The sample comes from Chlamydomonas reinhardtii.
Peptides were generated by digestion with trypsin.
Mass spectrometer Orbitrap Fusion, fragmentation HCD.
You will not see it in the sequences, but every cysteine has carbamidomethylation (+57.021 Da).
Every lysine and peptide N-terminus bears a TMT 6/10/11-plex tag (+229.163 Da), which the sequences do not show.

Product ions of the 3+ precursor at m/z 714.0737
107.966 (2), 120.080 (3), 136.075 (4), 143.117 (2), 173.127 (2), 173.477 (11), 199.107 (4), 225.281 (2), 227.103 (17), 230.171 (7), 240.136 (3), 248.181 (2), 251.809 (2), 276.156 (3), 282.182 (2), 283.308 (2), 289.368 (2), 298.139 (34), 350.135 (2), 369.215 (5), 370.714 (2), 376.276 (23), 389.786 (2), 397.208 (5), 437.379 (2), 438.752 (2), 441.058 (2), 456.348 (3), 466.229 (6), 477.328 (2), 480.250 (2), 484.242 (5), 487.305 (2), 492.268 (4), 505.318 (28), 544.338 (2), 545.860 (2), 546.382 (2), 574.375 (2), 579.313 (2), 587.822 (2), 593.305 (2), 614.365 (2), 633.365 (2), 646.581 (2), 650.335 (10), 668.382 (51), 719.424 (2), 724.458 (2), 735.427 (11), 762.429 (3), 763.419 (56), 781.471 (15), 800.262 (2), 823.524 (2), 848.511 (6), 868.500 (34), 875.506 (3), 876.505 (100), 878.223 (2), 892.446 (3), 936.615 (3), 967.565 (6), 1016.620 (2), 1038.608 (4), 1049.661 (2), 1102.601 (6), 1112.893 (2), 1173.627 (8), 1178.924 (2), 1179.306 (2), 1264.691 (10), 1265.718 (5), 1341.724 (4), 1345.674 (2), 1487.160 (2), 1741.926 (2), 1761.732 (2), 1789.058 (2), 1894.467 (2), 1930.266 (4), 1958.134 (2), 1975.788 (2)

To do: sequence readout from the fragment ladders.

With m/z 714.0737 and charge 3+, the precursor has a neutral mass of 2139.199 Da.

Reading the y ions from the C-terminus, with water plus a proton (19.018) as the start:
y1 376.276: +357.258 = K(+229.16)
y2 505.318: +129.042 = E
y3 668.382: +163.064 = Y
y4 781.471: +113.089 = L/I
y5 868.500: +87.029 = S
y6 967.565: +99.065 = V
y7 1038.608: +71.043 = A
y9 1264.691: +226.083 = a gap that could be E + P
From the last y ion up to MH+: 875.52 = an unresolved gap

From the N-terminus, the b series, with one proton (1.007) as its origin:
b2 492.268: +491.261 = a gap that could be D + F, or M + M, after taking off the terminal +229.16
b4 650.335: +158.067 = a gap that could be A + S, or G + T
b5 763.419: +113.084 = L/I
b6 876.505: +113.086 = L/I
b8 1102.601: +226.096 = a gap that could be E + P
b9 1173.627: +71.026 = A

These singly charged ions give only part of the sequence: (491.261 Da)(158.067 Da)LL(226.096 Da)AVSLYEK. I and L are not distinguished.

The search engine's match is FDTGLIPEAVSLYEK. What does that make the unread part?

491.261 Da is (tmt)-FD, whose residues add up to 491.258.
158.067 Da is TG, whose residues add up to 158.069.
226.096 Da is PE, whose residues add up to 226.095.
Its calculated mass is 2139.187 Da, and the precursor gives 2139.199.

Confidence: near certain
Peak assignments: 120.080 -> imm F | 136.075 -> imm Y | 199.107 -> internal-PE-CO | 227.103 -> internal-PE | 230.171 -> cleaved tag | 298.139 -> internal-PEA | 376.276 -> y1+ | 397.208 -> internal-PEAV | 484.242 -> internal-PEAVS | 487.305 -> y2-H2O+ | 492.268 -> b2+ | 505.318 -> y2+ | 650.335 -> b4+ | 668.382 -> y3+ | 735.427 -> a5+ | 763.419 -> b5+ | 781.471 -> y4+ | 848.511 -> a6+ | 868.500 -> y5+ | 876.505 -> b6+ | 967.565 -> y6+ | 1038.608 -> y7+ | 1102.601 -> b8+ | 1173.627 -> b9+ | 1264.691 -> y9+ | 1341.724 -> b11-H2O+